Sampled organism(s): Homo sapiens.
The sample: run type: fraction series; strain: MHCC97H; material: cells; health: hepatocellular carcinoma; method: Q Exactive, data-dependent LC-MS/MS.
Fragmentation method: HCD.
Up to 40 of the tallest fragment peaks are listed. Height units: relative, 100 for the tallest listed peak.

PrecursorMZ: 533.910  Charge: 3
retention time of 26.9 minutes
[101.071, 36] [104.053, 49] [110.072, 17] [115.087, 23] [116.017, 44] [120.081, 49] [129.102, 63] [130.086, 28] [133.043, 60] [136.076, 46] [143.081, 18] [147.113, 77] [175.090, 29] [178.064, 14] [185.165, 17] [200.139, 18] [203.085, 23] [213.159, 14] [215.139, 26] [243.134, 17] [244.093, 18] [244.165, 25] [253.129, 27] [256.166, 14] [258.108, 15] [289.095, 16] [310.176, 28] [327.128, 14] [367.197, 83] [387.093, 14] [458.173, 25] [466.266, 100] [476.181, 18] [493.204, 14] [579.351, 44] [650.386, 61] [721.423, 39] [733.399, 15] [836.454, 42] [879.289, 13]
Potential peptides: {"MADGTC[+57.0215]QDAAIVGYK": 0.99}
Mods: carbamidomethylation on C6 | Chemical formula: C66H106N18O24S2 | Calculated mass: 1598.7069 Da | Intensity explained: 77% | Bond coverage: 10 of 14 | Source protein: Profilin-1 (PFN1, P07737) | Residues whose order the peaks leave open: M1-A2, D3-T5, C6-Q7
Explained peaks:
[101.071, 36](imm. Q) [104.053, 49](imm. M) [110.072, 17](none) [115.087, 23](int. AA-CO) [116.017, 44](none) [120.081, 49](none) [129.102, 63](y1-H2O) [130.086, 28](y1-NH3) [133.043, 60](imm. C(cam)) [136.076, 46](imm. Y) [143.081, 18](int. AA) [147.113, 77](y1) [175.090, 29](a2) [178.064, 14](none) [185.165, 17](int. IV-CO) [200.139, 18](none) [203.085, 23](b2) [213.159, 14](int. IV) [215.139, 26](none) [243.134, 17](none) [244.093, 18](int. QD) [244.165, 25](none) [253.129, 27](none) [256.166, 14](int. AAI) [258.108, 15](int. DAA) [289.095, 16](int. C[+57.0215]Q) [310.176, 28](y2) [327.128, 14](none) [367.197, 83](y3) [387.093, 14](none) [458.173, 25](b5-H2O) [466.266, 100](y4) [476.181, 18](b5) [493.204, 14](none) [579.351, 44](y5) [650.386, 61](y6) [721.423, 39](y7) [733.399, 15](none) [836.454, 42](y8) [879.289, 13](b8)